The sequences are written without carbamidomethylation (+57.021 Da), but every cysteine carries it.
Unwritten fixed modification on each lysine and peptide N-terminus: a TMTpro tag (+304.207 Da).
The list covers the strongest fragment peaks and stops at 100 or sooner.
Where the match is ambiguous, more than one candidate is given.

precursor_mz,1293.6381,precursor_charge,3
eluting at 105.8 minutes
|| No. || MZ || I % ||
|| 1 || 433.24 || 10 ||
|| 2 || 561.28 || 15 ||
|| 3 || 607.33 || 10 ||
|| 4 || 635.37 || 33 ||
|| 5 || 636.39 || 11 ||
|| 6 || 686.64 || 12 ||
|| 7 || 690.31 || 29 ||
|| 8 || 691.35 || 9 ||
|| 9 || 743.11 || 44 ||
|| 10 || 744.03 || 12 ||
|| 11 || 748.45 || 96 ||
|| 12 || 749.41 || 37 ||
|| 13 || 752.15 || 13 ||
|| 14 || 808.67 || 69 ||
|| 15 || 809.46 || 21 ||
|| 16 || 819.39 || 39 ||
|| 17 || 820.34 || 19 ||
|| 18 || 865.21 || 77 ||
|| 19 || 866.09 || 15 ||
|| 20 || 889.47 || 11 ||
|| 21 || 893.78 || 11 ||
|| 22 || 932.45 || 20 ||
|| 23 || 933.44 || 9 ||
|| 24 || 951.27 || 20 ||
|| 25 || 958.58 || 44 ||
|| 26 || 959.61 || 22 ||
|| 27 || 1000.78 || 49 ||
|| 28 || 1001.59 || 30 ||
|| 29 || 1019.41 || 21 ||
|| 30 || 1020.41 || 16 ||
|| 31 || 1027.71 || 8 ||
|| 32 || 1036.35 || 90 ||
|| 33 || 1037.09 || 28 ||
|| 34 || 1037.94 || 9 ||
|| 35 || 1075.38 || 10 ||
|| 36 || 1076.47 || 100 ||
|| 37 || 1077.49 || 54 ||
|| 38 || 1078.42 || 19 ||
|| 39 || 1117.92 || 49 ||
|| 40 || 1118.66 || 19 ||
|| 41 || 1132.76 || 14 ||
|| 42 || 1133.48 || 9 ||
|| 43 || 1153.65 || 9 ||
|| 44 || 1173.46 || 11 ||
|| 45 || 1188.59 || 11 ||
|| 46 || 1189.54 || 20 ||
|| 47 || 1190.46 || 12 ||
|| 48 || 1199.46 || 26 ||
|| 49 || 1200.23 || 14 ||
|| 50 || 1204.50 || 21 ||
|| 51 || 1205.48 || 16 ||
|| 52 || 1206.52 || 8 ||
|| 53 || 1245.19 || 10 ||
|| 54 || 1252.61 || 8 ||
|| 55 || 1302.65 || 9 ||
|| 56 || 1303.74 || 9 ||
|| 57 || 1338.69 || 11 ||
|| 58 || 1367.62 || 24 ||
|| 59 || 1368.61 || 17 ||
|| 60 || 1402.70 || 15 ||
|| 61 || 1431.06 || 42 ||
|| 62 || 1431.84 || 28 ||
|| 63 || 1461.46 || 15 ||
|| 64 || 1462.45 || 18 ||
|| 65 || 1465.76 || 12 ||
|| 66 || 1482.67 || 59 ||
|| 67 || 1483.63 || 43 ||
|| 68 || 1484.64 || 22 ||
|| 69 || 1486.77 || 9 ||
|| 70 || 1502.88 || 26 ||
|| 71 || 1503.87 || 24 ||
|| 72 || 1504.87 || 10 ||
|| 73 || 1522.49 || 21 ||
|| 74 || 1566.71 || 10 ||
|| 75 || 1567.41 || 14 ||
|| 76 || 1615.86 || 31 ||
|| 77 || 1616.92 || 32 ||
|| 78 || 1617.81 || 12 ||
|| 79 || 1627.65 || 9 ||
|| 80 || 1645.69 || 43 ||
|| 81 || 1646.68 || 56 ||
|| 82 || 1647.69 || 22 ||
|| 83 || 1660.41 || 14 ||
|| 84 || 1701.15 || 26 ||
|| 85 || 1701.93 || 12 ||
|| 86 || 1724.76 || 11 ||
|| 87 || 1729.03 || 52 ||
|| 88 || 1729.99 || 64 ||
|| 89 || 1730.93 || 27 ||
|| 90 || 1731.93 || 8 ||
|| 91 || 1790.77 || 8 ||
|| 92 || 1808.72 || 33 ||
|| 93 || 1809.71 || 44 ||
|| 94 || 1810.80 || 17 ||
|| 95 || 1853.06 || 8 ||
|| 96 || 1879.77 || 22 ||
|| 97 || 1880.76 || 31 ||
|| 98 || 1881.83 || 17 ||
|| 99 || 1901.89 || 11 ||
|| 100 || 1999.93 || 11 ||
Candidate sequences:
1. CGILPISQESLLLGDVAYYDYQGSLEEQEER (99%)
Calculated mass: 3877.8893 Da; Precursor error: +0.8 ppm; From protein: Gamma-adducin (ADD3, Q9UEY8); Location: 245-275; Protein's organism: Homo sapiens; Measured neutral mass: 3877.892 Da
Assigned peaks: y3 = 433.24; y4 = 561.28; a3 = 607.33; b3 = 635.37; b3 iso1 = 636.39; y5 = 690.31; y5 iso1 = 691.35; b4 = 748.45; b4 iso1 = 749.41; y6 = 819.39; y6 iso1 = 820.34; y7 = 932.45; y7 iso1 = 933.44; b15^2 = 951.27; b6 = 958.58; b6 iso1 = 959.61; b16^2 = 1000.78; y8 = 1019.41; y8 iso1 = 1020.41; b17^2 = 1036.35; y9 = 1076.47; y9 iso1 = 1077.49; b18^2 = 1117.92; y19^2 = 1132.76; y20^2 = 1189.54; b19^2 = 1199.46; y10 = 1204.50; y10 iso1 = 1205.48; b9 = 1302.65; y11 = 1367.62; y11 iso1 = 1368.61; b22^2 = 1402.70; b23^2 = 1431.06; y25^2 = 1461.46; y12 = 1482.67; y12 iso1 = 1483.63; b11 = 1502.88; b11 iso1 = 1503.87; y27^2 = 1566.71; b12 = 1615.86; b12 iso1 = 1616.92; y13-H2O = 1627.65; y13 = 1645.69; b13 = 1729.03; b13 iso1 = 1729.99; y14-H2O = 1790.77; y14 = 1808.72; y14 iso1 = 1809.71; b30^2 = 1853.06; y15 = 1879.77; y15 iso1 = 1880.76

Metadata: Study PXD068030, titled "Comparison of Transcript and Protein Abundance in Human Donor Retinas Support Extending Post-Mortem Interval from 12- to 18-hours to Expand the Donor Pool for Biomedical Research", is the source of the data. Material from Homo sapiens was analysed. Sample details: material: retina (macular punch inferior to fovea); mixed in multiplex: post-mortem interval 12 h and 18 h, 7 donors; fraction: high pH fraction 26% acetonitrile. Digestion protease: trypsin. Acquired on Orbitrap Eclipse with CID. MS2 resolution: low (0.5 m/z tolerance).